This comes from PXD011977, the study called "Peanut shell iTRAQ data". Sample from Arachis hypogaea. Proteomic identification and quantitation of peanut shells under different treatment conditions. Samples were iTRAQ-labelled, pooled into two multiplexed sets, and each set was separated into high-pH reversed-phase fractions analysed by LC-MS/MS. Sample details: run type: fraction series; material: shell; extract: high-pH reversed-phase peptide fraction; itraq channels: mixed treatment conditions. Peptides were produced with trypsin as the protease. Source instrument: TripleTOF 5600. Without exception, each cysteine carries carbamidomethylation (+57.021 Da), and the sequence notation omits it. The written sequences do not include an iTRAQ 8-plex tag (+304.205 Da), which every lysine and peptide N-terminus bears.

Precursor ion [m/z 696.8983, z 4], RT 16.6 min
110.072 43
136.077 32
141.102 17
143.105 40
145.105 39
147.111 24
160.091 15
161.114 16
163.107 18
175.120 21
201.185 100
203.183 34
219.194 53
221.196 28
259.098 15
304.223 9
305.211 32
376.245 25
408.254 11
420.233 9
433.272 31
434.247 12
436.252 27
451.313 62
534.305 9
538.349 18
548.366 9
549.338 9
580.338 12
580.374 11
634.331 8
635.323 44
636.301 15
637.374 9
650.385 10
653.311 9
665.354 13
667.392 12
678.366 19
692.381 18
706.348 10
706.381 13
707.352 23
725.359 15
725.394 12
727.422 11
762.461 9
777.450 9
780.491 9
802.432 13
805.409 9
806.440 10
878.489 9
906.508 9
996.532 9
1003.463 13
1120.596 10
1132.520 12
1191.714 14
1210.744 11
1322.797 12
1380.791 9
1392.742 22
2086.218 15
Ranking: {"AGKFPTLVTHQESLESK": 0.98}
PTMs: only the fixed ones | Formula: C104[13C]21H206N31[15N]3O36 | Calculated mass: 2783.5950 Da | Backbone bonds with an ion: 9 of 16 | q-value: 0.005 | Precursor neutral mass: 2783.564 Da | Residues whose order the peaks leave open: K3-T6, L7-T9, H10-Q11, E12-S13
Explained peaks:
110.072 43 H immonium
136.077 32 ?
141.102 17 ?
143.105 40 ?
145.105 39 ?
147.111 24 ?
160.091 15 ?
161.114 16 ?
163.107 18 ?
175.120 21 ?
201.185 100 ?
203.183 34 ?
219.194 53 ?
221.196 28 ?
259.098 15 ?
304.223 9 ?
305.211 32 tag ion
376.245 25 b1
408.254 11 ?
420.233 9 ?
433.272 31 b2
434.247 12 ?
436.252 27 ?
451.313 62 y1
534.305 9 ?
538.349 18 y2
548.366 9 ?
549.338 9 ?
580.338 12 ?
580.374 11 ?
634.331 8 ?
635.323 44 ?
636.301 15 ?
637.374 9 ?
650.385 10 ?
653.311 9 ?
665.354 13 ?
667.392 12 y3
678.366 19 ?
692.381 18 ?
706.348 10 ?
706.381 13 ?
707.352 23 ?
725.359 15 ?
725.394 12 ?
727.422 11 ?
762.461 9 b9^2+
777.450 9 ?
780.491 9 y4
802.432 13 ?
805.409 9 ?
806.440 10 ?
878.489 9 y13-NH3^2+
906.508 9 ?
996.532 9 y6
1003.463 13 ?
1120.596 10 ?
1132.520 12 ?
1191.714 14 ?
1210.744 11 b6
1322.797 12 ?
1380.791 9 ?
1392.742 22 ?
2086.218 15 ?